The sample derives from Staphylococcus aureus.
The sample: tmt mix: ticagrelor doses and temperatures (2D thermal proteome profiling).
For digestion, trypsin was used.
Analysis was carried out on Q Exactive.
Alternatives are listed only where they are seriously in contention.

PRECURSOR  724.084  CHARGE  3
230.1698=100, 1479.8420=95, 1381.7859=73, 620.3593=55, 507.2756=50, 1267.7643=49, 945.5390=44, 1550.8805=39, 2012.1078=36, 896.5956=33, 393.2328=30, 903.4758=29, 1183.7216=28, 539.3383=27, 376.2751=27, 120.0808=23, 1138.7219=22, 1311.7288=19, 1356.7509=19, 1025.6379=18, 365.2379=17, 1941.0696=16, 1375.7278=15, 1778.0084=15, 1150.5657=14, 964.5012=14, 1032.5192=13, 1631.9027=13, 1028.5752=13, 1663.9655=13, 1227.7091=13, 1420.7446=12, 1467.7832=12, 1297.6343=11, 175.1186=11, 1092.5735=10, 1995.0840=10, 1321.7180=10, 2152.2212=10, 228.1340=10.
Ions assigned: 376.2751 y1; 539.3383 y2; 896.5956 y3; 1025.6379 y4; 1138.7219 y5; 1267.7643 y6; 1479.8420 y8; 1550.8805 y9; 1663.9655 y10; 1778.0084 y11; 393.2328 b1; 507.2756 b2; 620.3593 b3; 903.4758 b6; 1032.5192 b7; 1631.9027 b10; 365.2379 a1; 228.1340 internal NL; 230.1698 tag ion
Matches:
  [TMT6plex]-YNLAPDELEK[TMT6plex]YK[TMT6plex] - 99%
Elemental formula: C92[13C]12H163N18[15N]3O28
Share of listed intensity explained: 61%
Cleavages seen: 10 of 11
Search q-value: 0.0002
Protein: UPF0355 protein SAV0387 (SAV0387, Q99WJ2)
Residues: 78-89
Species: Staphylococcus aureus
Observed mass: 2169.230 Da
Stretches of unproven order: P5-D6